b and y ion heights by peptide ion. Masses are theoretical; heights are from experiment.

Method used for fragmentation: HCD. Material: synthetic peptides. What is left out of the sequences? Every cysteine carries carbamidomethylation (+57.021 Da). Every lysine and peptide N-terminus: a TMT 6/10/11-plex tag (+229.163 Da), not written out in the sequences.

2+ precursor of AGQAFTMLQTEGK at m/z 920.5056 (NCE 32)
301.207=460 (b1);358.229=210 (b2)
376.276=559 (y1);433.297=999 (y2)
486.287=639 (b3);557.324=649 (b4)
562.340=330 (y3);663.387=699 (y4)
704.393=509 (b5);791.446=450 (y5)
805.441=480 (b6);904.530=460 (y6)
936.481=579 (b7);1035.571=400 (y7)
1049.565=470 (b8);1136.618=529 (y8)
1177.624=380 (b9);1278.671=140 (b10)
1283.687=350 (y9);1354.724=260 (y10)
1407.714=250 (b11);1464.735=110 (b12)
1539.804=240 (y12)

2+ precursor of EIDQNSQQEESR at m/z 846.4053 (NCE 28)
175.119=100 (y1);262.151=260 (y2)
359.213=260 (b1);391.194=140 (y3)
472.297=200 (b2);520.236=60 (y4)
587.324=999 (b3);648.295=40 (y5)
715.382=110 (b4);776.353=40 (y6)
829.425=90 (b5);863.385=70 (y7)
916.457=50 (b6);977.428=40 (y8)
1044.516=70 (b7);1105.487=519 (y9)
1172.574=30 (b8);1220.514=100 (y10)
1301.617=70 (b9);1333.598=60 (y11)
1430.660=50 (b10)

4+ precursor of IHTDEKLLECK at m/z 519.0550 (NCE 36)
240.660=140 (b2^2+);268.657=40 (y2^2+)
291.184=90 (b3^2+);343.254=320 (b1)
348.698=250 (b4^2+);376.276=240 (y1)
394.901=999 (b6^3+);413.219=210 (b5^2+)
432.596=390 (b7^3+);470.290=40 (b8^3+)
480.313=190 (b2);513.305=50 (b9^3+)
536.306=480 (y2);581.361=10 (b3)
591.848=220 (b6^2+);624.891=70 (y6^2+)
648.390=150 (b7^2+);665.349=549 (y3)
689.412=70 (y7^2+);696.388=40 (b4)
704.932=50 (b8^2+);746.926=90 (y8^2+)
769.453=30 (b9^2+);778.433=200 (y4)
797.450=50 (y9^2+);825.430=20 (b5)
891.517=40 (y5)

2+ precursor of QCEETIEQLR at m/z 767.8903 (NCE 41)
175.119=909 (y1);288.203=140 (y2)
358.229=509 (b1);416.262=460 (y3)
518.259=220 (b2);545.304=130 (y4)
647.302=380 (b3);658.388=50 (y5)
759.436=290 (y6);776.345=609 (b4)
877.392=999 (b5);888.479=290 (y7)
990.476=250 (b6);1017.521=110 (y8)
1119.519=420 (b7);1177.552=360 (y9)
1247.578=110 (b8)

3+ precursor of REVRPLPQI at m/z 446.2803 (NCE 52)
132.102=261 (y1);193.639=565 (b1^2+)
258.161=999 (b2^2+);307.695=369 (b3^2+)
385.745=217 (b4^2+);386.271=261 (b1)
411.763=152 (y7^2+);434.272=282 (b5^2+)
470.297=326 (y4);490.814=22 (b6^2+)
515.314=195 (b2);539.340=22 (b7^2+)
567.350=152 (y5);614.382=348 (b3)